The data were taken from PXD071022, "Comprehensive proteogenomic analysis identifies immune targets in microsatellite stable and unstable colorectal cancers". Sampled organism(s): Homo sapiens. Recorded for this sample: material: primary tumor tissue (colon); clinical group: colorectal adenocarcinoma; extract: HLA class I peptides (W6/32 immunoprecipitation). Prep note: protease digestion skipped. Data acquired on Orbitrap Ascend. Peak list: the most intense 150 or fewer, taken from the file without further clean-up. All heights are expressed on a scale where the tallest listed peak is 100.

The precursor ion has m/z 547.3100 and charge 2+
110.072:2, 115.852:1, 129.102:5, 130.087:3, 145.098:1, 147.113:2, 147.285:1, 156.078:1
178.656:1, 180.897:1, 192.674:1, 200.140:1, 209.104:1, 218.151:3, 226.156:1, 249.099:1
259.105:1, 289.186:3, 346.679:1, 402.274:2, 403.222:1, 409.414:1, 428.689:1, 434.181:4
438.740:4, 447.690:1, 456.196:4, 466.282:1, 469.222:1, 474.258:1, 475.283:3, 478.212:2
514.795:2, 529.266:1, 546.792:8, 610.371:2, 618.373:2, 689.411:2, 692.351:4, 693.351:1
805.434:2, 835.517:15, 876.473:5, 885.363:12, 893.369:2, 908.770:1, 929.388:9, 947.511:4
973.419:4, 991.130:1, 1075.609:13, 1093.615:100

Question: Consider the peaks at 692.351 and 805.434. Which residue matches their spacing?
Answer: For a gap of 113.083, the match is leucine or isoleucine (L/I), with residue mass 113.084.

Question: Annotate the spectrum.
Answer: 147.113 y1+ +K; 218.151 y2+ +A; 289.186 y3+ +A; 402.274 y4+ +I; 610.371 y6+ +AH; 835.517 y8+ +PK; 475.283 y9++ +N; 259.105 b3+ +GSN; 692.351 b7+; 346.679 b7++; 805.434 b8+ +I; 403.222 b8++; 876.473 b9+ +A; 438.740 b9++; 947.511 b10+ +A; 474.258 b10++; 129.102 y1-H2O+; 130.087 y1-NH3+; 200.140 y2-H2O+; 1093.615 prec+; 618.373 int PKAHIA; 110.072 Imm-H; 693.351 b7+ isotope

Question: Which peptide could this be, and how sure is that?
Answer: GSNPKAHIAAK
Reliability: 99%